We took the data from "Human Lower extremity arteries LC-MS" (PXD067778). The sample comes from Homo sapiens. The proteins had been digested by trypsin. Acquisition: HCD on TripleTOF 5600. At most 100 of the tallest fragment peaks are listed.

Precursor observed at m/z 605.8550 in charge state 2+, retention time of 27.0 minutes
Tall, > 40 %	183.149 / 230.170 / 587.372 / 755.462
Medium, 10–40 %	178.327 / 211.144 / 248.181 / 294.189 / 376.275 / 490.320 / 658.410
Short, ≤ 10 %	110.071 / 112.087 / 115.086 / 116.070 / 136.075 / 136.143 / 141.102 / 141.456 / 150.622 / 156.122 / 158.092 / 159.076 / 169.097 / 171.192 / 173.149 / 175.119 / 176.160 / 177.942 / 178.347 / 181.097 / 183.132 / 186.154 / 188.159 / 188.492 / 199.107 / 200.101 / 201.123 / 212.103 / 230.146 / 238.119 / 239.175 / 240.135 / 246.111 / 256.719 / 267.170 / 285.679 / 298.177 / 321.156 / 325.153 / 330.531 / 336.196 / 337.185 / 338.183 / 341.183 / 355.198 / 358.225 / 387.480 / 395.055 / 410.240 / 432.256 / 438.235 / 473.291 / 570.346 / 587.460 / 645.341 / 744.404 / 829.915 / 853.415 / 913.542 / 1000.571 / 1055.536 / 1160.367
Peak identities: 376.275 (y1) | 490.320 (y2) | 587.372 (y3) | 658.410 (y4) | 755.462 (y5) | 1000.571 (y8) | 211.144 (b2) | 298.177 (b3) | 355.198 (b4) | 473.291 (y2-NH3) | 570.346 (y3-NH3) | 337.185 (b4-H2O) | 438.235 (b5-H2O) | 183.149 (a2) | 141.102 (PA-CO internal) | 159.076 (GT internal) | 169.097 (PA internal) | 181.097 (TP-H2O internal) | 199.107 (TP internal) | 201.123 (LS internal) | 212.103 (PN internal) | 246.111 (SGT internal) | 230.170 (cleaved tag)
ID: PLSGTPAPNK[TMT6plex] [0.99]
Mods: a TMT 6/10/11-plex tag on K10 | Elemental formula: C51[13C]4H92N13[15N]O16 | Monoisotopic mass: 1209.6920 Da | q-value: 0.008 | From protein: Myozenin-1 (MYOZ1, Q9NP98) | Residues: 2-11 | Observed mass: 1209.695 Da